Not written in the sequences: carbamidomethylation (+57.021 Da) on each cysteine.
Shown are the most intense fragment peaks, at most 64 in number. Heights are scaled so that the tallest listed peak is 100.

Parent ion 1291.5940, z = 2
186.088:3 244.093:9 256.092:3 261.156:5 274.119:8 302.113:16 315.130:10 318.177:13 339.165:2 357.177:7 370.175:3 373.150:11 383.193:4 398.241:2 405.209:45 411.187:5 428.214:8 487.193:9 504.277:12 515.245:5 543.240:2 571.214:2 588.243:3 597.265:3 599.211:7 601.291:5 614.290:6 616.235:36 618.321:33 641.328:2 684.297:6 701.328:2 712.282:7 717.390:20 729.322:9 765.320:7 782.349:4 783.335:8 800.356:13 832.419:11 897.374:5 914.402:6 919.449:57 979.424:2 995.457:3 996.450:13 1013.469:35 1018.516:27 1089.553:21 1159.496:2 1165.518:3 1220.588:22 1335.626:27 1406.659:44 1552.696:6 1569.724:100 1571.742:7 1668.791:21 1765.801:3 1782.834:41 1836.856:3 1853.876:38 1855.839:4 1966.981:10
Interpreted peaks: y2 +NK 261.156, y3 +G 318.177, y4 +S 405.209, y5 +V 504.277, y6 +N 618.321, y7 +V 717.390, y8 +D 832.419, y9 +S 919.449, y10 +V 1018.516, y11 +A 1089.553, y12 +M 1220.588, y13 +D 1335.626, y14 +A 1406.659, y15 +Y 1569.724, y16 +V 1668.791, y17 +N 1782.834, y18 +A 1853.876, b2 +DW 302.113, b3 +A 373.150, b4 +N 487.193, b5 +E 616.235, b6 +L 729.322, b7 +A 800.356, b8 +N 914.402, b9 +V 1013.469, y6-17 601.291, y15-17 1552.696, y17-17 1765.801, y18-17 1836.856, b5-17 599.211, b7-18 782.349, b7-17 783.335, b8-17 897.374, b9-18 995.457, b9-17 996.450, b10-17 1159.496, a2 274.119, a5 588.243, a6 701.328, internal-AN 186.088, internal-NE 244.093, internal-ANE 315.130, internal-NEL-18 339.165, internal-NEL 357.177, internal-LANV 398.241, internal-ANEL 428.214
Peptide: DWANELANVYADMAVSDVNVSGNK [99%]
PTMs: none
Monoisotopic mass: 2581.1755 Da
Backbone bonds with an ion: 21 of 23
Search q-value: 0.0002
Protein match: Uncharacterized protein (NVIE_027300, A0A060HVE3)
Location: 21-44
Organism: Nitrososphaera viennensis
Stretches of unproven order: D1-W2, N23-K24

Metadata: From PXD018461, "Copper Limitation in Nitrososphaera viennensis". The sample originates from Nitrososphaera viennensis EN76. The sample: strain: EN76; material: cells; treatment: copper limitation (TETA chelator); time: 13 days; extract: TRIzol protein extract. The protease used was trypsin. The mass spectrometer was Q Exactive Plus. Fragment m/z values are singly charged equivalents where a charge could be assigned, and as recorded otherwise.